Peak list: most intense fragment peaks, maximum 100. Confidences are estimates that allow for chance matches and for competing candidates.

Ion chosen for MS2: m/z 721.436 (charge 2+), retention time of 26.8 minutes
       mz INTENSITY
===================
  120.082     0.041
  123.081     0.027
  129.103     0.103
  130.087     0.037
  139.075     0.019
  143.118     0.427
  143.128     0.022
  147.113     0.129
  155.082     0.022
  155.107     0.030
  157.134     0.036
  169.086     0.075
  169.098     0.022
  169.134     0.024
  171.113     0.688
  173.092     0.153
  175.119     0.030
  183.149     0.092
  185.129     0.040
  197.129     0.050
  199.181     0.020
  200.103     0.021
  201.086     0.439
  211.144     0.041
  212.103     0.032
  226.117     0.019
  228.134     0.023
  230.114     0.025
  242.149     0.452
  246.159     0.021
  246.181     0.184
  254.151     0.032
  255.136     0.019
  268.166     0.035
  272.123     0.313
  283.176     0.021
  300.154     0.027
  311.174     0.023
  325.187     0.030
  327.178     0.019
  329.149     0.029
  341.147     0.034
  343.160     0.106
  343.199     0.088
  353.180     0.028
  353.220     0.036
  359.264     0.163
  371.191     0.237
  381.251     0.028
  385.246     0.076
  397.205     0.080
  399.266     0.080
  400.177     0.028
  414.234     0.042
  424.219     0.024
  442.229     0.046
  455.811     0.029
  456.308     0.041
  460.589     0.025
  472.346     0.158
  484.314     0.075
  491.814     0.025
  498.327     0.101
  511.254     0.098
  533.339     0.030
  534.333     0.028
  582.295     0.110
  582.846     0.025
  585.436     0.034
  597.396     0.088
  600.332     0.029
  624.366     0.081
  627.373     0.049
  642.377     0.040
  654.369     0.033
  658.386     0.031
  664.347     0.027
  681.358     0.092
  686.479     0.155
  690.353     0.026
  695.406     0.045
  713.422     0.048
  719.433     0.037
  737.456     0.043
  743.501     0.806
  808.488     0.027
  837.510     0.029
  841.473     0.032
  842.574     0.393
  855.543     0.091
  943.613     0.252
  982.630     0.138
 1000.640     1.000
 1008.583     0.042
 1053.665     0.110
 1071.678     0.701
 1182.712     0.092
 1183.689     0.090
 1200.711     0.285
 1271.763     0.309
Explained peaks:
147.113  y1 +K
246.181  y2 +V
359.264  y3 +I
472.346  y4 +L
585.436  y5 +L
686.479  y6 +T
743.501  y7 +G
842.574  y8 +V
943.613  y9 +T
1000.640  y10 +G
1071.678  y11 +A
1200.711  y12 +Q[Deamidated]
1271.763  y13 +A
171.113  b2 +AV
242.149  b3 +A
371.191  b4 +Q[Deamidated]
442.229  b5 +A
129.103  y1-H2O
130.087  y1-NH3
982.630  y10-H2O
491.814  y10-H2O++
1053.665  y11-H2O
1182.712  y12-H2O
1183.689  y12-NH3
627.373  y13-H2O++
353.180  b4-H2O
424.219  b5-H2O
582.295  b7-H2O
681.358  b8-H2O
143.118  a2
343.199  a4
414.234  a5
173.092  internal AQ[Deamidated]-CO
201.086  internal AQ[Deamidated]
212.103  internal AGT-H2O
230.114  internal AGT
272.123  internal AQ[Deamidated]A
300.154  internal VAQ[Deamidated]
385.246  internal GTLL
Interpretation: AVAQ[Deamidated]AGTVGTLLIVK [99%]
Theoretical neutral mass: 1440.8552 Da
Matched intensity: 77%
Backbone bonds with an ion: 13 of 14
Taxon: Homo sapiens
Precursor neutral mass: 1440.857 Da
Residues whose order the peaks leave open: A1-V2

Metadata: The analysed material came from Homo sapiens. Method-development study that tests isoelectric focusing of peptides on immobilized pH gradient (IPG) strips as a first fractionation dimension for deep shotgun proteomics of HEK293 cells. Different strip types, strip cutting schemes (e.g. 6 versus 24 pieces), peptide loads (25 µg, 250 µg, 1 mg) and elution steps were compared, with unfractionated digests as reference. Digestion was done with trypsin. Ions fragmented via HCD.